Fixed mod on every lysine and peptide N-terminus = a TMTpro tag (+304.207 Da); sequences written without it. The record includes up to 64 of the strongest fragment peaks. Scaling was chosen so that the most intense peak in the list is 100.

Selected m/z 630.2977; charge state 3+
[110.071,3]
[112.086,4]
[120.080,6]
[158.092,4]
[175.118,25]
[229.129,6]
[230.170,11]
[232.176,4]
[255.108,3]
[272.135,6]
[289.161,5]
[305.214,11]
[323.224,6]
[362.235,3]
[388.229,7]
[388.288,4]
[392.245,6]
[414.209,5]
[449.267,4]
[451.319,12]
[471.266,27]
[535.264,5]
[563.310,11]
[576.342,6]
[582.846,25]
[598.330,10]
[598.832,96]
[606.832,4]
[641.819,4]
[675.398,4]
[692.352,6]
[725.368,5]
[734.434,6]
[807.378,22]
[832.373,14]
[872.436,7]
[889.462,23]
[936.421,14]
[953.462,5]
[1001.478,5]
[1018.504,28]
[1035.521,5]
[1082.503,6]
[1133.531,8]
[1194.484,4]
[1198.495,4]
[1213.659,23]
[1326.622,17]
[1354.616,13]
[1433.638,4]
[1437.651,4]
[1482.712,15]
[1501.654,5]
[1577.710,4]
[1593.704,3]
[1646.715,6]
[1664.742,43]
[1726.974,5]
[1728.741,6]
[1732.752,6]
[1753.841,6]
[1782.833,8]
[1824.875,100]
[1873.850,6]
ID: SGNEDEFRDM[+15.9949]VNR
Probability correct: 99%
Formula: C70[13C]7H122N22[15N]2O29S; Calculated monoisotopic mass: 1887.8706 Da; Error: +0.4 ppm; Share of listed intensity explained: 36%; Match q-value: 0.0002; Protein match: Alpha-amylase 1 (Amy1, P00687); Species: Mus musculus; Neutral mass: 1887.871 Da; Stretches of unproven order: F7-D9
Marked peaks:
m/z 175.118: y1
m/z 289.161: y2
m/z 388.229: y3
m/z 535.264: y4
m/z 953.462: y7
m/z 1082.503: y8
m/z 392.245: b1
m/z 449.267: b2
m/z 563.310: b3
m/z 692.352: b4
m/z 807.378: b5
m/z 936.421: b6
m/z 1354.616: b9
m/z 1501.654: b10
m/z 158.092: y1-NH3
m/z 272.135: y2-NH3
m/z 471.266: y4-CH4SO
m/z 889.462: y7-CH4SO
m/z 1018.504: y8-CH4SO
m/z 1133.531: y9-CH4SO
m/z 1433.638: y12-CH4SO
m/z 1437.651: b10-CH4SO
m/z 1326.622: a9
m/z 112.086: Imm-R-NH3
m/z 120.080: Imm-F
m/z 305.214: tag ion

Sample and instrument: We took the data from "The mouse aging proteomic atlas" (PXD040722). Organism: Mus musculus. Experimental condition: strain: C57BL/6J; genotype: wild type; mixed in run: ages 6, 15, 24 and 30 months. Peptides were produced with trypsin as the protease. The instrument in this experiment was Orbitrap Fusion Lumos.